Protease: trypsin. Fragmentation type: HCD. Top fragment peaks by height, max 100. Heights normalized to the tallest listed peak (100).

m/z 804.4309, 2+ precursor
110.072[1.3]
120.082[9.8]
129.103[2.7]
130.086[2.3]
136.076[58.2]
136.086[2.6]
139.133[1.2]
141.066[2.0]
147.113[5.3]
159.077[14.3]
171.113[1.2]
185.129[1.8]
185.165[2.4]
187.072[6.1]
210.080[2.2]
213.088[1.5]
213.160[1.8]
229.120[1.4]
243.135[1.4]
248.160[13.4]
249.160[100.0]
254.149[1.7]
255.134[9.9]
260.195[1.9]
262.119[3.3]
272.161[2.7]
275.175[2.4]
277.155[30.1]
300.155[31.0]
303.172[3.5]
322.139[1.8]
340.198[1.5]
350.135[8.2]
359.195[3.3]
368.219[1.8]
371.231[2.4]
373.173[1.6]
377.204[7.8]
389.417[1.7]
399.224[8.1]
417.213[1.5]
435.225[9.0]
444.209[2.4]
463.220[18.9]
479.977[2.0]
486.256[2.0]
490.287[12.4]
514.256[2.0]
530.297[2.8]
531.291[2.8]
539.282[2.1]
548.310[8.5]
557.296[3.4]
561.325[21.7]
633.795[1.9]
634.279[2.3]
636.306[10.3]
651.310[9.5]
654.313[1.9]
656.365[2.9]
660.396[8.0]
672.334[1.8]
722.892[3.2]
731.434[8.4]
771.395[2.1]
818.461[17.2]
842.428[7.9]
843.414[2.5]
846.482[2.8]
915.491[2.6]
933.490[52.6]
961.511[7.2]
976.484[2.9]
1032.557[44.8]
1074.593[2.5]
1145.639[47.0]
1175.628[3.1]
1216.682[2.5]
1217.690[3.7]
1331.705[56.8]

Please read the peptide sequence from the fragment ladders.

Neutral precursor mass: 1606.847 Da, from m/z 804.4309 at charge 2+.

y ions, from the C-terminus, starting at water plus a proton (19.018):
y1 147.113: +128.095 = K
y2 248.160: +101.047 = T
y3 377.204: +129.044 = E
y4 490.287: +113.083 = L/I
y5 561.325: +71.038 = A
y6 660.396: +99.071 = V
y7 731.434: +71.038 = A
y8 818.461: +87.027 = S
y9 933.490: +115.029 = D
y10 1032.557: +99.067 = V
y11 1145.639: +113.082 = L/I
y12 1216.682: +71.043 = A
y13 1331.705: +115.023 = a mass that would fit D
Remaining mass between the last y ion and MH+: 276.15 = possibly L/I + Y

With a proton (1.007) as the starting point, the b ladder from the N-terminus reads:
b2 277.155: +276.148 = possibly L/I + Y
b 463.220: +186.065 = possibly W, or A + D, or E + G

What the steps support is <gap 276.148><gap 115.023>ALVDSAVALETK; they leave the rest open. Leu and Ile weigh the same, so both are written L.

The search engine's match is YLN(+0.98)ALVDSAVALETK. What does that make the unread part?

The gap of 276.148 is YL, calculated 276.147.
The gap of 115.023 is N(+0.98), calculated 115.027.
The peptide's calculated mass is 1606.845 Da.

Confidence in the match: very strong
Peak labels: {"147.113": "y1", "248.160": "y2", "377.204": "y3", "490.287": "y4", "561.325": "y5", "660.396": "y6", "731.434": "y7", "818.461": "y8", "933.490": "y9", "1032.557": "y10", "1145.639": "y11", "1216.682": "y12", "1331.705": "y13", "722.892": "y14^2+", "277.155": "b2", "463.220": "b4", "129.103": "y1-H2O", "130.086": "y1-NH3", "359.195": "y3-H2O", "249.160": "a2", "435.225": "a4", "141.066": "internal SA-H2O", "159.077": "internal SA", "171.113": "internal AV", "185.129": "internal AL", "185.165": "internal LV-CO", "187.072": "internal N(+0.98)A", "213.160": "internal LV", "229.120": "internal LN(+0.98)", "243.135": "internal LE", "300.155": "internal LN(+0.98)A", "373.173": "internal VDSA", "399.224": "internal N(+0.98)ALV", "136.076": "Y immonium", "1217.690": "y12 iso1"}